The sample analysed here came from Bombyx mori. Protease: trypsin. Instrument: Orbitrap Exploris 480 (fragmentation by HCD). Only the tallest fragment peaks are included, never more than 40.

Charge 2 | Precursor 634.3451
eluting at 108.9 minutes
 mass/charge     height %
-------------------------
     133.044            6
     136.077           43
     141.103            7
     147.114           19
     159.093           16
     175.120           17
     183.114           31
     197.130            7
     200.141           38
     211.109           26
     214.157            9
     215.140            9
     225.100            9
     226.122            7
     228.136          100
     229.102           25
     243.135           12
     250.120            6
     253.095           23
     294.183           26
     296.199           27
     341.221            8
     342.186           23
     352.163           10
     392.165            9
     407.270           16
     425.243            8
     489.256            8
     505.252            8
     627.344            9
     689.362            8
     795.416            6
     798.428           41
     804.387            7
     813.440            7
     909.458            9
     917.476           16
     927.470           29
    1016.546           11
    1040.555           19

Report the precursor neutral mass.
1266.676 Da, the result of (m/z minus 1.00728) times 2.

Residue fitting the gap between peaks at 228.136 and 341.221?
The gap comes to 113.085. The residue that fits is leucine or isoleucine (L/I), residue mass 113.084.

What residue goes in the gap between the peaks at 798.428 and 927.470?
Observed 129.042, residue mass 129.043, matched to glutamate (E).

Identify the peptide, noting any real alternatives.
LNIEYPMIFK
Assignment confidence: secure

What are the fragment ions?
136.077: immonium Y
147.114: y(1)
200.141: a(2)
211.109: b(2)-NH3
215.140: internal IE-CO
228.136: b(2)
229.102: internal PM
243.135: internal IE
294.183: y(2)
341.221: b(3)
342.186: internal PMI
392.165: internal YPM
407.270: y(3)
489.256: internal PMIF
505.252: internal YPMI
798.428: y(6)
909.458: y(7)-H2O
927.470: y(7)
1040.555: y(8)